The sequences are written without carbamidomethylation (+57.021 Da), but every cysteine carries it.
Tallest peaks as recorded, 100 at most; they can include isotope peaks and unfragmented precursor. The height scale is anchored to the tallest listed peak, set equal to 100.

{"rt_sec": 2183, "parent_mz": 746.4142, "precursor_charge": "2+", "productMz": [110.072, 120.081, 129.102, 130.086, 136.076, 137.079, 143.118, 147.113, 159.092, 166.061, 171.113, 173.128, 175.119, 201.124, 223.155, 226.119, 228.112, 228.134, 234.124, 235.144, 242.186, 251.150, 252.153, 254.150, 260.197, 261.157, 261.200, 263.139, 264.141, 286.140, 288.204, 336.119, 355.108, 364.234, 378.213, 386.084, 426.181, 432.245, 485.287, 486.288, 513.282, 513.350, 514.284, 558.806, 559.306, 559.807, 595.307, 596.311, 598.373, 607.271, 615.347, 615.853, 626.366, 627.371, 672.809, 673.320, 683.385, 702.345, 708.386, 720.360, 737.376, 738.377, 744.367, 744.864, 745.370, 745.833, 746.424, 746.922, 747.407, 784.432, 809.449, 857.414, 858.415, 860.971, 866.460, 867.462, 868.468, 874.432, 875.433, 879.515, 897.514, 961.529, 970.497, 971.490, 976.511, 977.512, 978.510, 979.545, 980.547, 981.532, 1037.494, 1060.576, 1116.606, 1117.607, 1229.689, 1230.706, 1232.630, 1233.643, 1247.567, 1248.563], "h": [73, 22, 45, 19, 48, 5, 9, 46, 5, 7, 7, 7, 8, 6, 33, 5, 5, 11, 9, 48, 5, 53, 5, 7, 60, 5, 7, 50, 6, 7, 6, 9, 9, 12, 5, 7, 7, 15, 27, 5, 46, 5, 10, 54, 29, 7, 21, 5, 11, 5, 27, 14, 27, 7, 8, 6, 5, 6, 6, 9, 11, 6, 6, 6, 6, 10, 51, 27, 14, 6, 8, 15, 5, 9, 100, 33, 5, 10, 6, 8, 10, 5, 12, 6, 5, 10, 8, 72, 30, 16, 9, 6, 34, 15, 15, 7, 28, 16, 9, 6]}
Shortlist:
  YVLHIGTIYGDLK (very high, 99%)
Modifications: none; Calculated monoisotopic mass: 1490.8133 Da; Share of listed intensity explained: 73%; Protein match: Alanine--tRNA ligase, cytoplasmic (AARS1, P49588); Protein positions: 572-584
Identified fragments: 866.460 is y8, 110.072 is imm(H), 979.545 is y9, 260.197 is y2, 558.806 is y10++, 251.150 is int LH, 263.139 is b2, 235.144 is a2, 136.076 is imm(Y), 147.113 is y1, 513.282 is b4, 129.102 is y1-H2O, 1116.606 is y10, 223.155 is int LH-CO, 867.462 is y8 M+1, 980.547 is y9 M+1, 559.306 is y10++ M+1, 1232.630 is b11, 485.287 is a4, 626.366 is b5, 615.347 is y11++, 595.307 is y5, 130.086 is y1-NH3, 1233.643 is b11 M+1, 432.245 is y4, 1117.607 is y10 M+1, 1229.689 is y11, 615.853 is y11++ M+1, 364.234 is int LHI, 598.373 is a5, 897.514 is b8, 514.284 is b4 M+1, 336.119 is int YGD, 143.118 is int IG-CO, 879.515 is b8-H2O, 286.140 is int GDL, 171.113 is int IG, 627.371 is b5 M+1, 261.200 is y2 M+1, 559.807 is y10++ M+2, 708.386 is y6, 264.141 is b2 M+1, 1060.576 is b9, 784.432 is b7, 683.385 is b6, 596.311 is y5 M+1, 868.468 is y8 M+2, 486.288 is a4 M+1, 137.079 is imm(Y) M+1, 252.153 is int LH M+1, 242.186 is y2-H2O, 961.529 is y9-H2O

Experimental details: This one is from Homo sapiens. Recorded for this sample: run type: fraction series; strain: Hep3B; material: cells; health: hepatocellular carcinoma; method: Q Exactive, data-dependent LC-MS/MS; fraction: fraction 14. Fragmentation = HCD.